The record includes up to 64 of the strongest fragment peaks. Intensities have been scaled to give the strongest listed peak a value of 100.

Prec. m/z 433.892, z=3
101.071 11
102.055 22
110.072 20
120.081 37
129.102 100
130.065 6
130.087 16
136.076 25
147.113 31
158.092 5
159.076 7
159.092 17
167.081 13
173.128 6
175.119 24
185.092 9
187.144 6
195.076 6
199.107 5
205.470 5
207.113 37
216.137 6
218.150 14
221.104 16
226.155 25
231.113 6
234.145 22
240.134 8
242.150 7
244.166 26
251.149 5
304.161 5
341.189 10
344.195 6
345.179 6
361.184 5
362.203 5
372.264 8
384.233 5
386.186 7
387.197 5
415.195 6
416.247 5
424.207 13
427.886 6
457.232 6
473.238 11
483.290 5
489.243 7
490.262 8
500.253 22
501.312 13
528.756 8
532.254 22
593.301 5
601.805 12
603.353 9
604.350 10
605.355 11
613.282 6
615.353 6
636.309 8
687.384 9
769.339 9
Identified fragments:
129.102,y1-18
147.113,y1
244.166,y2
226.155,b2
102.055,immonium E
159.092,immonium W
130.087,y1-17
601.805,y9^2+
473.238,y7^2+
687.384,y5
372.264,y3
528.756,b8^2+
242.150,y4-18^2+
427.886,prec-18^3+
613.282,b5
344.195,y5^2+
483.290,y4-18
Putative peptide: PKEEEWEKPK
Reliability: 0.99
Modified residues: none; Bonds covered: 7 of 9; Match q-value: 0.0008; Protein match: Serrate RNA effector molecule homolog (SRRT, Q9BXP5); Species: Homo sapiens; Measured neutral mass: 1298.654 Da

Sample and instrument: The analysed material came from Homo sapiens. The sample: material: cells; extract: anti-Flag immunoprecipitation. Enzymatic digestion was performed using trypsin. Fragmentation by HCD; spectra measured on Q Exactive HF.